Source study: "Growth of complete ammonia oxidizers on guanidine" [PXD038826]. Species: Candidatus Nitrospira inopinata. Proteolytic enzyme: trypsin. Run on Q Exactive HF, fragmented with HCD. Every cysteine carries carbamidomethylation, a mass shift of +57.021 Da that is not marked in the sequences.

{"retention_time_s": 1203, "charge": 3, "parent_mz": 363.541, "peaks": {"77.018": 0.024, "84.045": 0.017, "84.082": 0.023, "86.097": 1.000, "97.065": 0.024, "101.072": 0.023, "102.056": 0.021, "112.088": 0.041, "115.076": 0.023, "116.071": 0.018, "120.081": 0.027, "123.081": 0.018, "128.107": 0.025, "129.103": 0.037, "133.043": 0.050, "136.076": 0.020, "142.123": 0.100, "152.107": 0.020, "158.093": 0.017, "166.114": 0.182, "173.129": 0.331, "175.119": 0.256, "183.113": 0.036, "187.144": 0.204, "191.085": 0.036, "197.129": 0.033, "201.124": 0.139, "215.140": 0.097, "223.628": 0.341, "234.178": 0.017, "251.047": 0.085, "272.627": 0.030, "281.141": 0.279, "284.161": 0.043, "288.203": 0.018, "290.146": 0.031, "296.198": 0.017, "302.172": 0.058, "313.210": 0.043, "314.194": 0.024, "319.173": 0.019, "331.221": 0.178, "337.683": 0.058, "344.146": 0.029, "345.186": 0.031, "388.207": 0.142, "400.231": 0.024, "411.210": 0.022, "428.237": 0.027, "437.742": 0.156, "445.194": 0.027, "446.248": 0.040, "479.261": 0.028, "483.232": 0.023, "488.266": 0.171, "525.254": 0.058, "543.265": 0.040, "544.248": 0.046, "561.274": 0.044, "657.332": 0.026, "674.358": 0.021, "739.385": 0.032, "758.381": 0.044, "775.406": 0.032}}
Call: ITVTLN(deam)DRR
Est. probability: 0.99
Modifications: deamidation on N6
Intensity explained: 82%
Backbone bonds with an ion: 8 of 8
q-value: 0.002
Observed mass: 1087.601 Da
Residues whose order the peaks leave open: none
Marked peaks: y1 175.119; y2 331.221; y2^2 166.114; y3 446.248; y3^2 223.628; y4 561.274; y4^2 281.141; y5 674.358; y5^2 337.683; y6 775.406; y6^2 388.207; y7^2 437.742; y8^2 488.266; b2 215.140; y1-NH3 158.093; y2-H2O 313.210; y2-NH3 314.194; y3-H2O 428.237; y4-H2O 543.265; y4-NH3 544.248; y4-NH3^2 272.627; y5-NH3 657.332; y8-H2O^2 479.261; b2-H2O 197.129; b3-H2O 296.198; a2 187.144; internal-TV-CO 173.129; internal-TV-H2O 183.113; internal-TV 201.124; internal-TVT-H2O 284.161; internal-TVT 302.172; internal-LN(deam)D 344.146; internal-TLN(deam)D 445.194; L/I immonium 86.097; R-NH3 immonium 112.088